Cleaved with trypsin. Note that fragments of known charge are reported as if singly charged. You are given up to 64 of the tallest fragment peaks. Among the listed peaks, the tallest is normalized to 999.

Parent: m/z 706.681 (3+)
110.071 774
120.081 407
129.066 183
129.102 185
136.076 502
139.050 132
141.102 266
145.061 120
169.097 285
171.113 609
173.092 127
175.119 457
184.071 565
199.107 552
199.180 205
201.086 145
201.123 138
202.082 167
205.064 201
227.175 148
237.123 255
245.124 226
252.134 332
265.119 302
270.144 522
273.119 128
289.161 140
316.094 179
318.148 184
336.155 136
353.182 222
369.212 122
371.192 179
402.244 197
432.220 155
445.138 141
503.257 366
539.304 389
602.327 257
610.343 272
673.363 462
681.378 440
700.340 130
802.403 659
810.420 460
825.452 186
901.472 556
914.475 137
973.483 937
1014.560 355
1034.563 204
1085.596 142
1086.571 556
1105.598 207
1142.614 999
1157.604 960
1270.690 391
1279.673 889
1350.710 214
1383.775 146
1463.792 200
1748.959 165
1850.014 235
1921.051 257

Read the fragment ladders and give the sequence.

The precursor at m/z 706.681 with charge 3+ has a neutral mass of 2117.021 Da.

Stepping through the y ions from the C-terminus, beginning from water plus a proton (19.018):
y1 175.119: +156.101 = R
y2 289.161: +114.042 = N
y3 402.244: +113.083 = L/I
y4 539.304: +137.060 = H
y5 610.343: +71.039 = A
y6 681.378: +71.035 = A
y7 810.420: +129.042 = E
y8 973.483: +163.063 = Y
y9 1086.571: +113.088 = L/I
y10 1157.604: +71.033 = A
y11 1270.690: +113.086 = L/I
y12 1383.775: +113.085 = L/I
Step from the last y ion to MH+: 734.25 = an unassigned stretch

Beginning at a proton (1.007), read the b ions from the N-terminus:
b2 145.061: +144.054 = possibly G + S
b3 202.082: +57.021 = G
b4 273.119: +71.037 = A

Given the precursor mass, the b ion at 273.119 and the y ion at 1383.775 break bonds that are 462.14 apart: an unassigned stretch

These singly charged ions give only part of the sequence: {144.054}GA{462.14}LLALYEAAHLNR. Read L as L or I.

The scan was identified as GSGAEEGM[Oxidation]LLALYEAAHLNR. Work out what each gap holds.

The gap of 144.054 is GS, calculated 144.053.
The gap of 462.14 is EEGM[Oxidation], calculated 462.142.
Whole peptide: calculated 2117.021 Da, measured 2117.021.

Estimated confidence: confident, 99%
Ion assignments: 110.071: Imm-H | 136.076: Imm-Y | 145.061: b2 | 175.119: y1 | 184.071: b3-H2O | 202.082: b3 | 245.124: a4 | 273.119: b4 | 289.161: y2 | 318.148: internal GM[Oxidation]L | 402.244: y3 | 539.304: y4 | 610.343: y5 | 681.378: y6 | 810.420: y7 | 973.483: y8 | 1086.571: y9 | 1157.604: y10 | 1270.690: y11 | 1383.775: y12